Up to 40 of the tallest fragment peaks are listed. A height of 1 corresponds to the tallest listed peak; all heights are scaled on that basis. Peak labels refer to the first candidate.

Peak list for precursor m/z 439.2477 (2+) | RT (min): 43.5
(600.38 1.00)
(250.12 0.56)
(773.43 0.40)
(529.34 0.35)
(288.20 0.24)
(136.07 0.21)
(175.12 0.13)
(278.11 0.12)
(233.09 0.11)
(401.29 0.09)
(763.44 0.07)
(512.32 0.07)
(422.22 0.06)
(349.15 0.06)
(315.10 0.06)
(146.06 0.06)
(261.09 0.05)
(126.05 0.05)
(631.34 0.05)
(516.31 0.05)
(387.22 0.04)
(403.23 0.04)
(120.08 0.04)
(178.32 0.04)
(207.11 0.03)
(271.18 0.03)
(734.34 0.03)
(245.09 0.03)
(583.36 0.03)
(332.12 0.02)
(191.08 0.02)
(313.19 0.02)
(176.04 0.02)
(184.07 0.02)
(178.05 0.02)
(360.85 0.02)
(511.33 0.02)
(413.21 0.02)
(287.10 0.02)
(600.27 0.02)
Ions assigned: y1 (175.12), y2 (288.20), y3 (401.29), y4 (529.34), y5 (600.38), y6 (763.44), b2 (278.11), b3 (349.15), y2-NH3 (271.18), y4-H2O (511.33), y4-NH3 (512.32), y5-NH3 (583.36), b2-NH3 (261.09), b3-NH3 (332.12), a2 (250.12), int(AQL) (313.19), immonium Y (136.07)
Best hit: NYAQLLR
How sure: firm
Mods: none
Chemical formula: C39H64N12O11
Share of listed intensity explained: 71%
Bonds covered: 6 of 6
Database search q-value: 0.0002
Order taken from the database: none

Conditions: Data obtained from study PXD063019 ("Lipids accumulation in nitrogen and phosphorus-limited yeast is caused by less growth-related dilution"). Species in the dataset: Yarrowia lipolytica and Rhodotorula toruloides. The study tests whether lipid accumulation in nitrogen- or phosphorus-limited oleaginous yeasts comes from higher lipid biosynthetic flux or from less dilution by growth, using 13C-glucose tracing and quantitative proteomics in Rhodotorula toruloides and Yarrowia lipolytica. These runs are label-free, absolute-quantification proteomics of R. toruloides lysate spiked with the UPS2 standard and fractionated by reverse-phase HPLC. Sample conditions: strain: IFO0880; material: cells; method: label-free data-dependent acquisition, Orbitrap Fusion Lumos. Proteins were cut into peptides with trypsin. Fragment ions were generated by HCD.